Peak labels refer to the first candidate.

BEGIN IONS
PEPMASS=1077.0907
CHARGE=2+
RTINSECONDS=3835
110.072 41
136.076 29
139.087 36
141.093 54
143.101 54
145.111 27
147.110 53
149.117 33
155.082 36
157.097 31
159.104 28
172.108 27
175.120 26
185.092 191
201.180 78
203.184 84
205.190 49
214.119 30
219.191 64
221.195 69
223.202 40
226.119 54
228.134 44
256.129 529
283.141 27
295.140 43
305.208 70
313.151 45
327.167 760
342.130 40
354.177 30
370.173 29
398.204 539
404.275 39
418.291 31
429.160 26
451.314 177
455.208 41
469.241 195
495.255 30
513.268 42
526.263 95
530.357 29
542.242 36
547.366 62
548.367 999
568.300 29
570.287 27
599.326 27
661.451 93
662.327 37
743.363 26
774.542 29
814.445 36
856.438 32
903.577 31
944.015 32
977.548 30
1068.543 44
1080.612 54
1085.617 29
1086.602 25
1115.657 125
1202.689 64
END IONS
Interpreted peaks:
451.314	y1 +K[+304.2054]
548.367	y2 +P
661.451	y3 +L
774.542	y4 +L
903.577	y5 +E
1115.657	y7 +PD
1202.689	y8 +S
185.092	b2 +[+42.0106]-AA
256.129	b3 +A
327.167	b4 +A
398.204	b5 +A
469.241	b6 +A
526.263	b7 +G
530.357	y2-H2O
662.327	b9-H2O
157.097	a2
228.134	a3
155.082	GP internal
214.119	AAA internal
226.119	AGP internal
283.141	AGPG internal
313.151	PGAS internal
342.130	PDE internal
429.160	SPDE internal
513.268	PGASLS internal
568.300	PDELL internal
Best hit: [+42.0106]-AAAAAAGPGASLSPDELLPK[+304.2054] 99%
Molecular formula: C88[13C]7H157N24[15N]O31 | Monoisotopic mass: 2152.1683 Da | Bond coverage: 13 of 19 | Order taken from the database: A1-A2, P8-L12, P14-D15

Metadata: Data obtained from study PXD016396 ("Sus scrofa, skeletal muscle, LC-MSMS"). Origin (species): Sus scrofa domesticus. Sample details: run type: fraction series; strain: Duroc x Landrace x Large White crossbred; material: longissimus dorsi skeletal muscle; multiplexed diets: control (1.31% lysine), lysine deficiency (0.83% lysine), lysine rescue, pooled reference; fraction: 14. Digestion was done with trypsin. Measured on Orbitrap Fusion (HCD).